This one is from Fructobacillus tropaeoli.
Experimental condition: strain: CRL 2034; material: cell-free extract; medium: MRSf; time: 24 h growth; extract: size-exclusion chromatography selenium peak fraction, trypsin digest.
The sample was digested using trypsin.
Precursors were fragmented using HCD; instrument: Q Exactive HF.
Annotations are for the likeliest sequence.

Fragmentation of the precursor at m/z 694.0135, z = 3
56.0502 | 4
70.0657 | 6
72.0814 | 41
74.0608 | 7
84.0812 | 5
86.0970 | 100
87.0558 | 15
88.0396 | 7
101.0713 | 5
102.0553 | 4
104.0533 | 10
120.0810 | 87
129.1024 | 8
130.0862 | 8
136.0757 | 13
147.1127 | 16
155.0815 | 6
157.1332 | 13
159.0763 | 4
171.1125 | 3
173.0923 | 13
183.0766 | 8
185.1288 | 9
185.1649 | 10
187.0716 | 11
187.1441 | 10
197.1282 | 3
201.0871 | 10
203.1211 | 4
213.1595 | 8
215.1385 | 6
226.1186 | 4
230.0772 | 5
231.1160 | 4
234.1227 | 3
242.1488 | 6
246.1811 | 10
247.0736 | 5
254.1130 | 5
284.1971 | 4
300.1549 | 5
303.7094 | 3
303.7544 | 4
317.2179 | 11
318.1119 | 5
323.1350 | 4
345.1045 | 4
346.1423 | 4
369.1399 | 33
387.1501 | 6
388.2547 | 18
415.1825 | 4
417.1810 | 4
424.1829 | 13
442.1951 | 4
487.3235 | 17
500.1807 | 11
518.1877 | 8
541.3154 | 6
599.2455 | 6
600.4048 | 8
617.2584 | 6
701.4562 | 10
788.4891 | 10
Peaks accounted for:
147.1127: y1
74.0608: y1^2
246.1811: y2
317.2179: y3
388.2547: y4
487.3235: y5
600.4048: y6
701.4562: y7
788.4891: y8
201.0871: b2
387.1501: b4
518.1877: b5
617.2584: b6
129.1024: y1-H2O
130.0862: y1-NH3
183.0766: b2-H2O
254.1130: b3-H2O
369.1399: b4-H2O
500.1807: b5-H2O
599.2455: b6-H2O
102.0553: a1
173.0923: a2
157.1332: internal LA-CO
159.0763: internal AD-CO
171.1125: internal VA
185.1288: internal LA
185.1649: internal VL-CO
187.0716: internal AD
187.1441: internal TI-CO
197.1282: internal TI-H2O
203.1211: internal MV-CO
213.1595: internal VL
215.1385: internal TI
230.0772: internal DN
231.1160: internal MV
242.1488: internal VAA
247.0736: internal DM
284.1971: internal VLA
300.1549: internal LAD
318.1119: internal ADM
345.1045: internal DDN
346.1423: internal DMV
415.1825: internal LADD
417.1810: internal ADMV
72.0814: imm. V
84.0812: imm. K-NH3
86.0970: imm. L/I
87.0558: imm. N
88.0396: imm. D
104.0533: imm. M
120.0810: imm. F
Candidate: EAADMVLADDNFSTIVAAVK, high
Modified residues: none | Formula: C90H146N22O32S | Calculated monoisotopic mass: 2079.0194 Da | Precursor mass error: -0.4 ppm | Share of listed intensity explained: 89% | Cleavages seen: 12 of 19 | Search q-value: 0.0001 | Measured neutral mass: 2079.019 Da | Stretches of unproven order: E1-A2, A3-D4, L7-F12